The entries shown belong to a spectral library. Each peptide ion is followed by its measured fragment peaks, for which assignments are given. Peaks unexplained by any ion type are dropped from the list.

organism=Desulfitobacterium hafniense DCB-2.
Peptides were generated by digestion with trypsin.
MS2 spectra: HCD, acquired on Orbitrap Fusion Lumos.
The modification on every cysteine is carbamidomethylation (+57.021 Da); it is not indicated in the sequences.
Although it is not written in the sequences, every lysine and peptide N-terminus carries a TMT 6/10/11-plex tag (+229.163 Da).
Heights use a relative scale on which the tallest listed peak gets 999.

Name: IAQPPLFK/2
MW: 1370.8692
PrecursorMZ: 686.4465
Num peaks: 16
230.171 999 tag ion
308.198 22 int. PPL
315.261 154 a1
343.256 172 b1
376.278 203 y1
386.299 37 a2
414.294 205 b2
455.268 17 int. PPLF
514.358 66 a3
523.347 111 y2
542.354 180 b3
636.431 35 y3
733.487 86 y4
830.539 182 y5
831.541 322 b6-H2O
832.514 150 b6-NH3
Confidence: 0.99